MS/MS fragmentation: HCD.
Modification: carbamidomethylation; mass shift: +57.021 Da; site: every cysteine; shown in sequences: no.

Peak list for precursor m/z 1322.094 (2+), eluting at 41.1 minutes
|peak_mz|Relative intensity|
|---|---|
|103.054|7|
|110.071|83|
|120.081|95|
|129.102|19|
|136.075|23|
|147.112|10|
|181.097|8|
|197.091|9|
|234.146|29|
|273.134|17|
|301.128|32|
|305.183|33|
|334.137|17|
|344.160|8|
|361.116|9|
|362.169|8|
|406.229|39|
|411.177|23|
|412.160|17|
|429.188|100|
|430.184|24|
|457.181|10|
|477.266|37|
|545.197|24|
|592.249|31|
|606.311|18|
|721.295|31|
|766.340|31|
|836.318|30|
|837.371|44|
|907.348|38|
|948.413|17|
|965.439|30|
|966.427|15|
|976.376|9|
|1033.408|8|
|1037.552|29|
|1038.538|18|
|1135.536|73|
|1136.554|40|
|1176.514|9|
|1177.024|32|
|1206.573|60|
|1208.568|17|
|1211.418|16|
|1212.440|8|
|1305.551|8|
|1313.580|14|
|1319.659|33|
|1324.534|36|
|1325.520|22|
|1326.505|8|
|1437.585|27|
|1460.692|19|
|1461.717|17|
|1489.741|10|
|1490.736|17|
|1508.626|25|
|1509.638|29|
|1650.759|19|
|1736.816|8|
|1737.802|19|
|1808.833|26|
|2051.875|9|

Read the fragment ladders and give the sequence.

The 2+ precursor at m/z 1322.094 corresponds to a neutral mass of 2642.173 Da.

y ions, from the C-terminus, starting at water plus a proton (19.018):
y1 147.112: +128.094 = K
y2 234.146: +87.034 = S
y3 305.183: +71.037 = A
y4 406.229: +101.046 = T
y5 477.266: +71.037 = A
y6 606.311: +129.045 = E
y7 766.340: +160.029 = C(+57.02)
y8 837.371: +71.031 = A
y9 965.439: +128.068 = Q
y11 1135.536: +170.097 = possibly A + V, or G + L/I (order not shown)
y12 1206.573: +71.037 = A
y13 1319.659: +113.086 = L/I
y ion 1736.816: +417.157 = residues left unassigned
From the final y ion to the whole peptide (MH+): 906.36 = residues left unassigned

Series: b; read from: N-terminus; start: a proton (1.007):
b ion 429.188: +428.181 = residues left unassigned
b ion 592.249: +163.061 = Y
b ion 721.295: +129.046 = E
b ion 836.318: +115.023 = D
b ion 907.348: +71.030 = A
b ion 1211.418: +304.070 = residues left unassigned
b ion 1437.585: +226.167 = maybe L/I + L/I
b ion 1508.626: +71.041 = A

Between the cleavages of b 1211.418 and y 1319.659, by the precursor mass: 113.11 = L/I

What the steps support is (428.181 Da)YEDA(304.070 Da)LLA(170.097 Da)QACEATASK; they leave the rest open. Read L as L or I.

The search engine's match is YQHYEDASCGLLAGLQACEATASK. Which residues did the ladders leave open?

428.181 Da is YQH, whose residues add up to 428.181.
304.070 Da is SC(cam)G, whose residues add up to 304.084.
170.097 Da is GL, whose residues add up to 170.106.
The peptide's calculated mass is 2642.174 Da.

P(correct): 0.99
Annotated peaks: 110.071: imm(H), 129.102: y1-H2O, 136.075: imm(Y), 147.112: y1, 234.146: y2, 273.134: int. HY-CO, 301.128: int. HY, 305.183: y3, 361.116: int. ACE, 406.229: y4, 411.177: b3-H2O, 412.160: b3-NH3, 429.188: b3, 477.266: y5, 545.197: int. HYED, 592.249: b4, 606.311: y6, 721.295: b5, 766.340: y7, 836.318: b6, 837.371: y8, 907.348: b7, 948.413: y9-NH3, 965.439: y9, 976.376: b8-H2O, 1135.536: y11, 1176.514: y22²⁺, 1206.573: y12, 1211.418: b10, 1313.580: precursor-NH3²⁺, 1319.659: y13, 1324.534: b11, 1437.585: b12, 1489.741: y15, 1508.626: b13, 1509.638: b13 13C, 1736.816: y17